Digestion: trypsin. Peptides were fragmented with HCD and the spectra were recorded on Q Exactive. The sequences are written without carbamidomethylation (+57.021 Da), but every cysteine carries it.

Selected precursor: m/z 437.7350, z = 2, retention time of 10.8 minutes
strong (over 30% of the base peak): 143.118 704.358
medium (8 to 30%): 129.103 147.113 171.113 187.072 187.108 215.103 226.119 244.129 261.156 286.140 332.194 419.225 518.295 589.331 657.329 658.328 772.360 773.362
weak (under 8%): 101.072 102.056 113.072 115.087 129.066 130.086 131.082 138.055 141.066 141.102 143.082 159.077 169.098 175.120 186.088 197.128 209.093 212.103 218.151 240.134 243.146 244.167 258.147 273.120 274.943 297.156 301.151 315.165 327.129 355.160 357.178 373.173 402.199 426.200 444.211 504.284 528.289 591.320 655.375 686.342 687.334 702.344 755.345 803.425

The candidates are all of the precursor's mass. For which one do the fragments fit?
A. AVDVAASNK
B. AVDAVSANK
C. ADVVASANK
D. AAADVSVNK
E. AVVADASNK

AVDAVSANK, labeled B. Match counts for b and y ions: 8 for A, 11 for B, 8 for C, 4 for D and 6 for E.

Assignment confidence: very high
Peak assignments: 147.113 is y1, 261.156 is y2, 332.194 is y3, 419.225 is y4, 518.295 is y5, 589.331 is y6, 704.358 is y7, 803.425 is y8, 171.113 is b2, 286.140 is b3, 357.178 is b4, 129.103 is y1-H2O, 130.086 is y1-NH3, 243.146 is y2-H2O, 244.129 is y2-NH3, 315.165 is y3-NH3, 402.199 is y4-NH3, 686.342 is y7-H2O, 687.334 is y7-NH3, 143.118 is a2, 258.147 is a3, 131.082 is internal SA-CO, 141.066 is internal SA-H2O, 159.077 is internal SA, 169.098 is internal VS-H2O, 186.088 is internal AN, 187.072 is internal DA, 187.108 is internal VS, 215.103 is internal VD, 273.120 is internal SAN, 373.173 is internal DAVS